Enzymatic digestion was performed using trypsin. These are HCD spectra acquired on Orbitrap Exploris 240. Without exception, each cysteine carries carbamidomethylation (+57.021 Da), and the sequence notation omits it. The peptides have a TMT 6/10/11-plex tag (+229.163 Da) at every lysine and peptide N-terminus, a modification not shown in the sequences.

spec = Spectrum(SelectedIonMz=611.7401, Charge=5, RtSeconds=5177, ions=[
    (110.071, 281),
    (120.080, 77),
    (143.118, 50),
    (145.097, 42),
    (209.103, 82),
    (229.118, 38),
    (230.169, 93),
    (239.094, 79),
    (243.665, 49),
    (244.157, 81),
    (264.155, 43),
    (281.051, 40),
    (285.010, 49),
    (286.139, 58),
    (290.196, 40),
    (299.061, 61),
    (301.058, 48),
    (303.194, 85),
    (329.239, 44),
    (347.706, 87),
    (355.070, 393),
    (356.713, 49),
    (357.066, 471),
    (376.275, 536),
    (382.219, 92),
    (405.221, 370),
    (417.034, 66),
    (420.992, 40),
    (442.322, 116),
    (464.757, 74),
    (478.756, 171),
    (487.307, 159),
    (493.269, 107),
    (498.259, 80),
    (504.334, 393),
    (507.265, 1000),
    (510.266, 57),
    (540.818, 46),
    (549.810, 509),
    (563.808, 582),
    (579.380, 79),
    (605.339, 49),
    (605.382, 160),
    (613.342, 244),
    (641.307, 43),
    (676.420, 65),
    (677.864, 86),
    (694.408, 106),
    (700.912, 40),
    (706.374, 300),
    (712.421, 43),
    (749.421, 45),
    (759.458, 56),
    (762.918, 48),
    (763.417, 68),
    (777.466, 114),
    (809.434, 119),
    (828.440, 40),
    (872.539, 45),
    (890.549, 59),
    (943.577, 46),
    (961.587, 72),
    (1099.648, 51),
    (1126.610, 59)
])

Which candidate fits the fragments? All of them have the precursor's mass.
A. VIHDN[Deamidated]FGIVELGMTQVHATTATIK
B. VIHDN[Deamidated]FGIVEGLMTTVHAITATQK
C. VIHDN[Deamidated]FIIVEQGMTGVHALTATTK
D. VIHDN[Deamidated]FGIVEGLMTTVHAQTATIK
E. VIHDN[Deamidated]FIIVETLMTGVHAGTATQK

Choice B, VIHDN[Deamidated]FGIVEGLMTTVHAITATQK.

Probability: 0.99
Fragment annotation:
110.07  imm(H)
120.08  imm(F)
209.10  int. HA
229.12  int. VE
230.17  tag ion
244.16  y2-NH3²⁺
286.14  int. VEG
290.20  b3²⁺
303.19  y3²⁺
329.24  b1
347.71  b4²⁺
376.28  y1
405.22  b5²⁺
442.32  b2
478.76  b6²⁺
487.31  y2-NH3
498.26  b7-H2O²⁺
504.33  y2
507.27  b7²⁺
540.82  y8-H2O²⁺
563.81  b8²⁺
579.38  b3
605.38  y3
613.34  b9²⁺
676.42  y4
677.86  b10²⁺
694.41  b4
706.37  b11²⁺
749.42  y19³⁺
759.46  y5-H2O
762.92  b12²⁺
763.42  b12²⁺ iso1
777.47  y5
809.43  b5
828.44  b13²⁺
872.54  y6-H2O
890.55  y6
943.58  y7-H2O
961.59  y7
1126.61  b8